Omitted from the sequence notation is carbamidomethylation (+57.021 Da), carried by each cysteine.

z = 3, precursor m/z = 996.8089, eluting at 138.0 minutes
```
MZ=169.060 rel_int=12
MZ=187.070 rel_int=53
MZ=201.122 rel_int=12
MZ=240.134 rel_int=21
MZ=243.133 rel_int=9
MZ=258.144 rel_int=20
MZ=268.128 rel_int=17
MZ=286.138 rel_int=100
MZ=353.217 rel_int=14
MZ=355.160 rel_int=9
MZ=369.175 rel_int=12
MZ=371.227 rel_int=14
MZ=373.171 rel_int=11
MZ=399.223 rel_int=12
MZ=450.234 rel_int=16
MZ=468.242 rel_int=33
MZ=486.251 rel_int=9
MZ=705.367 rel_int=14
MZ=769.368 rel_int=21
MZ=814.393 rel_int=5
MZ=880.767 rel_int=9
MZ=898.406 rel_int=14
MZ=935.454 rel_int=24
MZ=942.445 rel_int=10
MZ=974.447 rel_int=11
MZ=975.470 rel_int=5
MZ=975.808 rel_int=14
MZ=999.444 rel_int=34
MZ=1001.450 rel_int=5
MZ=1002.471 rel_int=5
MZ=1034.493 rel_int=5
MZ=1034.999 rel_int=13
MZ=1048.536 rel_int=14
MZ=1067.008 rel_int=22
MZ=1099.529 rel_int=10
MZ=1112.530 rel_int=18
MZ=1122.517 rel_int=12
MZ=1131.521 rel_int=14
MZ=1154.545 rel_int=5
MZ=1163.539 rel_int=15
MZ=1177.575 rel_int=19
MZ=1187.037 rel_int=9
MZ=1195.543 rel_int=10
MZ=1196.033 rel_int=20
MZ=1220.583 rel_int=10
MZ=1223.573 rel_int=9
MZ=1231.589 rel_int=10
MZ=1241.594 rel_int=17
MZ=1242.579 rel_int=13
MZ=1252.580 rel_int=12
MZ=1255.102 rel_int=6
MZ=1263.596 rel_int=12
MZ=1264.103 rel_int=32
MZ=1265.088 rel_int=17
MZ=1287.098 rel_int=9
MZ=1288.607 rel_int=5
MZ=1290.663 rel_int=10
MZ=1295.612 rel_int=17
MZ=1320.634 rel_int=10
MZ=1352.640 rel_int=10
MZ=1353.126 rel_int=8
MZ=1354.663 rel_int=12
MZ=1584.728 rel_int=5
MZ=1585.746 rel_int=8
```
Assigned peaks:
| m/z | ion |
|---|---|
| 769.368 | y6 |
| 898.406 | y7 |
| 999.444 | y8 |
| 1112.530 | y9 |
| 1241.594 | y10 |
| 1354.663 | y11 |
| 1584.728 | y13 |
| 1195.543 | y20++ |
| 1295.612 | y22++ |
| 187.070 | b2 |
| 286.138 | b3 |
| 399.223 | b4 |
| 486.251 | b5 |
| 705.367 | y6-CH4SO |
| 935.454 | y8-CH4SO |
| 1048.536 | y9-CH4SO |
| 1177.575 | y10-CH4SO |
| 1223.573 | y10-H2O |
| 1290.663 | y11-CH4SO |
| 1122.517 | y19-NH3++ |
| 1163.539 | y20-CH4SO++ |
| 1187.037 | y20-NH3++ |
| 1263.596 | y22-CH4SO++ |
| 1287.098 | y22-NH3++ |
| 169.060 | b2-H2O |
| 268.128 | b3-H2O |
| 468.242 | b5-H2O |
| 258.144 | a3 |
| 371.227 | a4 |
| 975.470 | p-CH4SO+++ |
| 201.122 | int IS |
| 243.133 | int LE |
| 975.808 | p-CH4SO+++ 13C |
| 1264.103 | y22-CH4SO++ 13C |
Putative peptide: EGVISLEEGKSM(ox)QTELEITEGM(ox)RFDK, high
Modified residues: oxidation on M12 and oxidation on M22
Elemental formula: C125H206N32O48S2
Theoretical neutral mass: 2987.4104 Da
Matched intensity: 66%
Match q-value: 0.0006
Neutral mass: 2987.405 Da

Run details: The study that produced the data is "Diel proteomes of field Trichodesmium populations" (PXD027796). The sample: organism: Trichodesmium; material: colonies of mixed morphology; setting: open ocean surface, subtropical Atlantic; extract: SDS protein extract, tryptic digest. Proteins were digested with trypsin. Acquisition instrument: Q Exactive HF.